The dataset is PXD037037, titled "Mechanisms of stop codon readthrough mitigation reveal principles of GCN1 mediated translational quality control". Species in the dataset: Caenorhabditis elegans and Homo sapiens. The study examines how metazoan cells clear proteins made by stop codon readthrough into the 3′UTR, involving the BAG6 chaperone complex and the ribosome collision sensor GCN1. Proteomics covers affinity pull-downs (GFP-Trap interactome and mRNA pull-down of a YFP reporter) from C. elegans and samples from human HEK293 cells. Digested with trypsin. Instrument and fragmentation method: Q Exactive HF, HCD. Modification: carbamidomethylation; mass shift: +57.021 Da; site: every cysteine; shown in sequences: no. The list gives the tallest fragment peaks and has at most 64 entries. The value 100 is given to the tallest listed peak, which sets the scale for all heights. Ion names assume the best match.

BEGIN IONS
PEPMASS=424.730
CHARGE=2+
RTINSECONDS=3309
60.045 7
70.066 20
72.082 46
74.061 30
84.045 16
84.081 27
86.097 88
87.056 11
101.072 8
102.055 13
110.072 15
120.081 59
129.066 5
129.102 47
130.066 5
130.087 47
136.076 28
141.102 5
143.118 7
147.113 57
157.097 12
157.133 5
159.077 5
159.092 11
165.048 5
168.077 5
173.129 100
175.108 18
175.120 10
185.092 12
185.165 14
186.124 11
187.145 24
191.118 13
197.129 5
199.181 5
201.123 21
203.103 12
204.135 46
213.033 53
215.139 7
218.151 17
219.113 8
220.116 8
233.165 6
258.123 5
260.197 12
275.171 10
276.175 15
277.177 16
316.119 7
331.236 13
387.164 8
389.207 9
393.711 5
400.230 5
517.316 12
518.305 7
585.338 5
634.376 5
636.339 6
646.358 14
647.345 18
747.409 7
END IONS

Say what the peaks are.
147.113 y1, 260.197 y2, 331.236 y3, 517.316 y4, 646.358 y5, 747.409 y6, 203.103 b2, 129.102 y1-H2O, 130.087 y1-NH3, 185.092 b2-H2O, 74.061 a1, 175.108 a2, 84.045 Imm-E-H2O, 84.081 Imm-K-NH3, 86.097 Imm-L/I, 102.055 Imm-E, 159.092 Imm-W

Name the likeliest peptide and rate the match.
TTEWAIK
Confidence in the match: very high
Next best: none

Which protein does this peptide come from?
Putative UDP-glucuronosyltransferase ugt-46 (ugt-46, Q10941, Caenorhabditis elegans), residues 463 to 469.

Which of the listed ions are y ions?
y1, y2, y3, y4, y5 and y6.

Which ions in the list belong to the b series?
b2.